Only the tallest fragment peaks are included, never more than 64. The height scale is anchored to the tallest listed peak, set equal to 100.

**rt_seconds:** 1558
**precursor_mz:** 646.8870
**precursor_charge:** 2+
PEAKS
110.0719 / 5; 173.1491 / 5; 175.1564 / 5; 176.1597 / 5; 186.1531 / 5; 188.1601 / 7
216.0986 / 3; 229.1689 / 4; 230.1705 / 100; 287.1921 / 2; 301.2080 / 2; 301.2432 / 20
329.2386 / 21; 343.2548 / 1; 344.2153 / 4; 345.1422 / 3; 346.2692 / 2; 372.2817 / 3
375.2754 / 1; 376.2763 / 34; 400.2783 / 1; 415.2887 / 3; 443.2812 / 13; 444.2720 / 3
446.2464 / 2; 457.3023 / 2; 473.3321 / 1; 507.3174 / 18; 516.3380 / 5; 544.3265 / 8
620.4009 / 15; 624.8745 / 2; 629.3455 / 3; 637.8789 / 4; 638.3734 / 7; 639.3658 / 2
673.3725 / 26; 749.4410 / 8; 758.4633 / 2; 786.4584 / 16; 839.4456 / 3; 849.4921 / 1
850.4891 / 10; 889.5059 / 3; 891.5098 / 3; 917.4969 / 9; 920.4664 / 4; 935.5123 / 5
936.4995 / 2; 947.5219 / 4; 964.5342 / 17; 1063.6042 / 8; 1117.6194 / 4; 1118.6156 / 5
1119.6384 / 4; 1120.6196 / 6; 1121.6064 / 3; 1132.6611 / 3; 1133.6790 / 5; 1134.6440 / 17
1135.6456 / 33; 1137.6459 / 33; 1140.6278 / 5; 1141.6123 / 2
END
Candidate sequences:
- (tmt)-VNTELMK(tmt): firm, 99%
Modified residues: a TMT 6/10/11-plex tag on the N-terminus and a TMT 6/10/11-plex tag on K7
Chemical formula: C51[13C]8H103N11[15N]2O16S
Error: +1.5 ppm
Explained intensity: 61%
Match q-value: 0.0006
Protein match: Tripeptidyl-peptidase 1 (TPP1, O14773)
Residues: 340-346
Observed mass: 1291.759 Da
Order not fixed by the main ion series: none
Labelled peaks:
376.2763,y1
507.3174,y2
620.4009,y3
749.4410,y4
850.4891,y5
964.5342,y6
329.2386,b1
443.2812,b2
544.3265,b3
673.3725,b4
786.4584,b5
917.4969,b6
301.2432,a1
415.2887,a2
516.3380,a3
758.4633,a5
889.5059,a6
637.8789,prec-H2O++
638.3734,prec-NH3++
216.0986,int(NT)
345.1422,int(NTE)
230.1705,whole tag

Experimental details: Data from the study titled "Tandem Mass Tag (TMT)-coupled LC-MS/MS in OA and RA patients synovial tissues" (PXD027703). Material from Homo sapiens was analysed. Conditions of this sample: run type: fraction series; material: synovial tissue; mixed groups: rheumatoid arthritis pools and osteoarthritis pools; extract: high pH reversed-phase peptide fraction. Digestion protease: trypsin. Acquisition details: instrument Q Exactive, fragmentation HCD.